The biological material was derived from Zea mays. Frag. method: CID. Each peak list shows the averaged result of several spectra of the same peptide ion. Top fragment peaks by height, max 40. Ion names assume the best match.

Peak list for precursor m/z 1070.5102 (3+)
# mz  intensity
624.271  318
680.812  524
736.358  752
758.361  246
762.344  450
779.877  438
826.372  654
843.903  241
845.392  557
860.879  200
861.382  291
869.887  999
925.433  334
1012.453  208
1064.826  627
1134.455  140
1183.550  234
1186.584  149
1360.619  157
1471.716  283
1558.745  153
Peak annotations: 758.361 is y6; 845.392 is y7; 1186.584 is y10; 1471.716 is y13; 736.358 is y13 2+; 1558.745 is y14; 779.877 is y14 2+; 843.903 is y15 2+; 925.433 is y16 2+; 1134.455 is b10; 624.271 is b11 2+; 1360.619 is b12; 680.812 is b12 2+; 762.344 is b13 2+; 826.372 is b14 2+; 869.887 is b15 2+; 1012.453 is b18 2+; 860.879 is b15-H2O 2+; 861.382 is b15-NH3 2+; 1064.826 is parent-NH3 3+
Match: STHTGTYEQELLYQSPSTLDISSETFFK
Est. probability: 90%
Explained intensity: 97%
Order taken from the database: S1-E10, P16-T18, L19-I21, S23-K28